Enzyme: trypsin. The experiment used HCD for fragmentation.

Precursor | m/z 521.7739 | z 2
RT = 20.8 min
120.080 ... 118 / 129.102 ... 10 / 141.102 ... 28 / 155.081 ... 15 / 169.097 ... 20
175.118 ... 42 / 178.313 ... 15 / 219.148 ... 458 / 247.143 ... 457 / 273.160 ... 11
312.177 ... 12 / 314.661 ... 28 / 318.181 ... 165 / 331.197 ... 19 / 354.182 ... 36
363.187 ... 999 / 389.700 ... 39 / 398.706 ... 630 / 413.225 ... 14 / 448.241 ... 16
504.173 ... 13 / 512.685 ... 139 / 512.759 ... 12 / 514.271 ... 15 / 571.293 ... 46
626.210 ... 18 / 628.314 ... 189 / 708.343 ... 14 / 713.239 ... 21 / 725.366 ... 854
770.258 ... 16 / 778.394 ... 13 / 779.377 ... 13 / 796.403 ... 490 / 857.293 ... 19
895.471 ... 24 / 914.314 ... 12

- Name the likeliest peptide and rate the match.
  FVAPGGTTHR (99%)

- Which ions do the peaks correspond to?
  immonium F = 120.080; AP-CO internal = 141.102; PG internal = 155.081; AP internal = 169.097; y1 = 175.118; a2 = 219.148; b2 = 247.143; y2 = 312.177; y6^2 = 314.661; b3 = 318.181; y7-H2O^2 = 354.182; y7^2 = 363.187; y8-H2O^2 = 389.700; y8^2 = 398.706; y3 = 413.225; y9^2 = 448.241; y4 = 514.271; y5 = 571.293; y6 = 628.314; y7-NH3 = 708.343; y7 = 725.366; y8-H2O = 778.394; y8-NH3 = 779.377; y8 = 796.403; y9 = 895.471